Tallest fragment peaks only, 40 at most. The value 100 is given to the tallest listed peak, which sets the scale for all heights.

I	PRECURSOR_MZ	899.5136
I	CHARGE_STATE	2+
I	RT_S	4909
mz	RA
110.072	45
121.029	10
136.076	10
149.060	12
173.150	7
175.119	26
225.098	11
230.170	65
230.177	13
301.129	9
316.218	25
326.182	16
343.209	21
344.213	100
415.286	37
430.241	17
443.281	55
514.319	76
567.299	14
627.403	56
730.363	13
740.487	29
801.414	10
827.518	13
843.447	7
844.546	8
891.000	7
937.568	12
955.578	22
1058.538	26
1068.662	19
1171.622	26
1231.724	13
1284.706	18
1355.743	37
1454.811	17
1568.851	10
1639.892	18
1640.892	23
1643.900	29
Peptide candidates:
* [+229.1629]-NVALLSQLYHSPAR	99%
Modifications: a TMT 6/10/11-plex tag on the N-terminus
Molecular formula: C78[13C]4H133N22[15N]O22
Monoisotopic mass: 1797.0100 Da
Mass error: +1.5 ppm
Explained intensity: 86%
Bonds covered: 12 of 13
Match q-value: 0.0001
Protein: ELAV-like protein 1 (ELAVL1, Q15717)
Taxon: Homo sapiens
Stretches of unproven order: P12-A13
What each peak is:
H immonium 110.072
Y immonium 136.076
y1 175.119
HS internal 225.098
intact tag 230.170
YH internal 301.129
a1 316.218
y3-NH3 326.182
y3 343.209
b1 344.213
a2 415.286
y4 430.241
b2 443.281
b3 514.319
y5 567.299
b4 627.403
y6 730.363
b5 740.487
b6 827.518
y7 843.447
precursor-NH3 2+ 891.000
b7-H2O 937.568
b7 955.578
y9 1058.538
b8 1068.662
y10 1171.622
b9 1231.724
y11 1284.706
y12 1355.743
y13 1454.811

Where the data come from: Material from Homo sapiens was analysed. The sample: run type: fraction series; material: cells; fraction: 8. The proteins underwent trypsin digestion. Recorded with HCD fragmentation (instrument: Q Exactive HF).